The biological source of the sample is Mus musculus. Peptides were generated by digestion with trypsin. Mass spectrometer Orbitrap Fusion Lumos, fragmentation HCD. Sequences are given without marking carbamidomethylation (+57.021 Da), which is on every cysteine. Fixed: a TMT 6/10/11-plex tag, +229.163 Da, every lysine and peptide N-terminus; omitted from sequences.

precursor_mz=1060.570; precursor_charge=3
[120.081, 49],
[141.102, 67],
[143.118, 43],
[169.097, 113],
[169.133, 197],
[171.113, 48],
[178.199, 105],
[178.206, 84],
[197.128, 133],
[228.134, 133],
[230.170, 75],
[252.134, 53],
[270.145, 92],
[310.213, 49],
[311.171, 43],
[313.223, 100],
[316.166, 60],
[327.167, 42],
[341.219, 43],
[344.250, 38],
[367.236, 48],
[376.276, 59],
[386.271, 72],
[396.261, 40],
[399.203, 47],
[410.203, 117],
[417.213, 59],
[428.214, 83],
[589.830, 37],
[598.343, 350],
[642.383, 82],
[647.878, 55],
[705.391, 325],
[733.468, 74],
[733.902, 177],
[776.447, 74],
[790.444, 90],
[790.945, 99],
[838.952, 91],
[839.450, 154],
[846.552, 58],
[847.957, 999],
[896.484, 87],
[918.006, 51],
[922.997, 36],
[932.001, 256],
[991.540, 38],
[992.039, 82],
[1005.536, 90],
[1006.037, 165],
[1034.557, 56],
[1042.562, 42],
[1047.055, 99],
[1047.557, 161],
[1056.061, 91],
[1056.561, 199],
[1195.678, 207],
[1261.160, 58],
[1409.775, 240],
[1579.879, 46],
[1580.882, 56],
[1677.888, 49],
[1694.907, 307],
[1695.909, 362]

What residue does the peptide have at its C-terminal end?
It is serine (S).

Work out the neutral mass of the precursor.
Using (m/z − 1.00728) × 3, the mass is 3178.688 Da.

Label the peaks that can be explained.
642.38 (y_7) | 386.27 (b_1) | 733.47 (b_4) | 367.24 (b_4++) | 846.55 (b_5) | 1195.68 (b_8) | 598.34 (b_8++) | 647.88 (b_9++) | 1409.78 (b_10) | 705.39 (b_10++) | 733.90 (b_11++) | 1579.88 (b_12) | 790.44 (b_12++) | 1694.91 (b_13) | 847.96 (b_13++) | 896.48 (b_14++) | 932.00 (b_15++) | 1005.54 (b_16++) | 1056.06 (b_17++) | 1695.91 (y_18-H2O) | 589.83 (b_8-NH3++) | 1677.89 (b_13-NH3) | 838.95 (b_13-H2O++) | 839.45 (b_13-NH3++) | 923.00 (b_15-H2O++) | 1047.06 (b_17-H2O++) | 1047.56 (b_17-NH3++) | 1261.16 (b_22-NH3++) | 141.10 (internal PA-CO) | 143.12 (internal GL-CO) | 169.10 (internal PA) | 169.13 (internal PV-CO) | 171.11 (internal GL) | 197.13 (internal PV) | 228.13 (internal LGG) | 252.13 (internal TPA-H2O) | 270.15 (internal TPA) | 310.21 (internal PVL) | 316.17 (internal PAF) | 327.17 (internal PATG) | 341.22 (internal LGGL) | 417.21 (internal PAFT) | 428.21 (internal PATGT) | 120.08 (immonium F) | 230.17 (cleaved tag) | 790.95 (b_12++ M+1) | 1006.04 (b_16++ M+1) | 1056.56 (b_17++ M+1) | 1580.88 (b_12 M+1)

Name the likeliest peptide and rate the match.
1. RPIHLSFDVDGLDPAFTPATGTPVLGGLS (prob. 0.99)

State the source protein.
Arginase-1 (Arg1, Q61176), residues 225 to 253.

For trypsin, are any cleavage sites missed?
Zero missed sites.